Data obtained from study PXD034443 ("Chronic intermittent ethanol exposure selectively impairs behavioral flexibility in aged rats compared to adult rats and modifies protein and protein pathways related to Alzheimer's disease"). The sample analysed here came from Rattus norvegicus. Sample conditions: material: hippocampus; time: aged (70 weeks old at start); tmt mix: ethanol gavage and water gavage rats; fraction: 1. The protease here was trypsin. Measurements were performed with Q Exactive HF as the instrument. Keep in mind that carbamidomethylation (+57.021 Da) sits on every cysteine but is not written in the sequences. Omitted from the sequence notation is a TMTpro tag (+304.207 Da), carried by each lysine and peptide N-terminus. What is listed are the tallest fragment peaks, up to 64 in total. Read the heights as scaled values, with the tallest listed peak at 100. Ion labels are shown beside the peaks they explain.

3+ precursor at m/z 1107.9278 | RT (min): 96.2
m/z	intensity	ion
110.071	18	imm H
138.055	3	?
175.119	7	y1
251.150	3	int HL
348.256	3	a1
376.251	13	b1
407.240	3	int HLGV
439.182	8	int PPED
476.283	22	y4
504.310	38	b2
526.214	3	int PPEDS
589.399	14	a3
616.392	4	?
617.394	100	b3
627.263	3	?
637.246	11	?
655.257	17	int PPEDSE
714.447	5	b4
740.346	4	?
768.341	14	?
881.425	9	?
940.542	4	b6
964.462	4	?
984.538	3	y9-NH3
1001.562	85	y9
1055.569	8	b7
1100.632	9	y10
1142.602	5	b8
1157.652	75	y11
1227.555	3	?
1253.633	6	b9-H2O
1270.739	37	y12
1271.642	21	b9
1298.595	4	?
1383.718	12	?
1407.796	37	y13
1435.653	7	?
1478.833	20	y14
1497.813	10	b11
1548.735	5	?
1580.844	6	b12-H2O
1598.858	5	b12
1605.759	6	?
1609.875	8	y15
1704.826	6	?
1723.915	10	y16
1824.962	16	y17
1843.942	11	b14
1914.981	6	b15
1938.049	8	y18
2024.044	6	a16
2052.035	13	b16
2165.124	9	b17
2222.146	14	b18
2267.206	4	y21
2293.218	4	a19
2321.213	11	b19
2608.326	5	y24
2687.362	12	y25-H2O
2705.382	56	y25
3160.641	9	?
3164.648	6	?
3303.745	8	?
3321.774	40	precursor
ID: AQIPPEDSEIITNMAHLGVPIVTDSTLR
Confidence in the match: almost certain
Modified residues: only the fixed ones
Monoisotopic mass: 3320.7611 Da
Explained intensity: 87%
Bonds covered: 20 of 27
Source protein: Syntaxin-binding protein 1 (Stxbp1, P61765)
Observed mass: 3320.762 Da
Peptide ends: one end was not made by the enzyme
Stretches of unproven order: P5-E6, P20-D24, S25-L27